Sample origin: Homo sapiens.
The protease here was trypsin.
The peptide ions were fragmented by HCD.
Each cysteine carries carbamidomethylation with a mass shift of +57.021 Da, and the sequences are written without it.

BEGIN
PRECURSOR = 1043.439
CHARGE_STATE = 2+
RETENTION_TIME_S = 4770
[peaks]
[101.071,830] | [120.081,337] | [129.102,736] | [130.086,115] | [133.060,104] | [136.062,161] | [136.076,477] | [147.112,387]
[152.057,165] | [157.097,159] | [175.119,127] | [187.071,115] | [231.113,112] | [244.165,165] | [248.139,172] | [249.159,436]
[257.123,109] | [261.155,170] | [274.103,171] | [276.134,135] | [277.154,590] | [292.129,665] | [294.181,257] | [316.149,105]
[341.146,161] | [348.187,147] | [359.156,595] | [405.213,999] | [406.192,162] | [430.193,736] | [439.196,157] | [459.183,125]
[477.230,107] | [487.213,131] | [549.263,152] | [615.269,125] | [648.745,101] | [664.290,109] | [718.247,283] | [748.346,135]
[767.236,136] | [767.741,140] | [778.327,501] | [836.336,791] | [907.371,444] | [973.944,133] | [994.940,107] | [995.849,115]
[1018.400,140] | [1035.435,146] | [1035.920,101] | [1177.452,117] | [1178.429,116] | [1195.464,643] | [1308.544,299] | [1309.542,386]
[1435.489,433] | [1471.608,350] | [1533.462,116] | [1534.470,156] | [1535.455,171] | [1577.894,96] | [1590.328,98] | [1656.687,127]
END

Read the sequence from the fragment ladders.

The precursor, m/z 1043.439 with charge state 2+, has neutral mass 2084.863 Da.

In the y series, reading runs from the C-terminus and begins at water plus a proton (19.018):
y1 147.112: +128.094 = K
y2 261.155: +114.043 = N
y3 348.187: +87.032 = S
y5 549.263: +201.076 = a mass that would fit N + S
y6 664.290: +115.027 = D
y8 836.336: +172.046 = a mass that would fit D + G
y9 907.371: +71.035 = A
y10 1035.435: +128.064 = Q
y11 1195.464: +160.029 = C(+57.02)
y12 1308.544: +113.080 = L/I
y13 1471.608: +163.064 = Y
y15 1656.687: +185.079 = a mass that would fit A + N, or G + Q
End of the y ladder to MH+: 429.18 = a gap that this step does not resolve

The b series is read from the N-terminus and starts from a proton (1.007):
b ion 157.097: +156.090 = a mass that would fit R, or G + V
b ion 359.156: +202.059 = a mass that would fit A + M, or D + S
b ion 430.193: +71.037 = A
b ion 487.213: +57.020 = G
b ion 615.269: +128.056 = Q
b ion 778.327: +163.058 = Y

Partial sequence: {156.090}{202.059}AGQYLCQA{172.046}D{201.076}SNK. L stands for leucine or isoleucine, which have the same mass.

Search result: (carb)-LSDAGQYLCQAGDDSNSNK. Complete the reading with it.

156.090 = (carb)-L (calculated 156.090)
202.059 = SD (calculated 202.059)
172.046 = GD (calculated 172.048)
201.076 = SN (calculated 201.075)
Total: 2084.871 Da calculated, 2084.863 Da from the precursor.

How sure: 99%
Assigned peaks: 101.071 -> imm(Q), 129.102 -> a(1), 130.086 -> y(1)-NH3, 136.076 -> imm(Y), 147.112 -> y(1), 157.097 -> b(1), 187.071 -> int. DA, 249.159 -> int. YL-CO, 257.123 -> int. AGQ, 261.155 -> y(2), 274.103 -> int. SDA, 277.154 -> int. YL, 292.129 -> int. QY, 341.146 -> b(3)-H2O, 348.187 -> y(3), 359.156 -> b(3), 405.213 -> int. QYL, 430.193 -> b(4), 487.213 -> b(5), 549.263 -> y(5), 615.269 -> b(6), 664.290 -> y(6), 778.327 -> b(7), 836.336 -> y(8), 907.371 -> y(9), 1018.400 -> y(10)-NH3, 1035.435 -> y(10), 1177.452 -> y(11)-H2O, 1178.429 -> y(11)-NH3, 1195.464 -> y(11), 1308.544 -> y(12), 1309.542 -> y(12) isotope, 1471.608 -> y(13), 1656.687 -> y(15)